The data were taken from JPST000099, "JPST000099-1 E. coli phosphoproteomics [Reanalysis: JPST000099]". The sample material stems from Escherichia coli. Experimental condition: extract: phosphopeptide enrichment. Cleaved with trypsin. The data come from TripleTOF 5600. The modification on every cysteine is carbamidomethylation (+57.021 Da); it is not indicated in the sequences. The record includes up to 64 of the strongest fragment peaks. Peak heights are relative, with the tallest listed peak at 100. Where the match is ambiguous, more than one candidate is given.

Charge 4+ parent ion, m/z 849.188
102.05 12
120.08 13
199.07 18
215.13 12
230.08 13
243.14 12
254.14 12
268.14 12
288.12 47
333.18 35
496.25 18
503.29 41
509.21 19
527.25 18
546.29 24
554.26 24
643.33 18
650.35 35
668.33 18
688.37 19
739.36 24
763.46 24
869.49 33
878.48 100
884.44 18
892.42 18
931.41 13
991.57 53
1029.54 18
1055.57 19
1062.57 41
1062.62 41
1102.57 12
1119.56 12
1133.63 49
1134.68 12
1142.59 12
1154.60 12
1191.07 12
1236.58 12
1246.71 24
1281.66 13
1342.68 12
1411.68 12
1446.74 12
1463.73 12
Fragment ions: 333.18 -> y3; 503.29 -> y5; 650.35 -> y6; 878.48 -> y8; 1062.57 -> y10; 1133.63 -> y11; 1246.71 -> y12; 288.12 -> b3; 869.49 -> b9; 1142.59 -> b12; 243.14 -> y5-H2O++; 668.33 -> b7-NH3; 739.36 -> b8-NH3; 120.08 -> F immonium
Peptide: GTEIVANAIADSEAFSIAGGGDTLAAIDLFGIADK, probability 90%
Modifications: none
Calculated monoisotopic mass: 3392.6987 Da
Matched intensity: 47%
Bonds covered: 10 of 34
Measured neutral mass: 3392.723 Da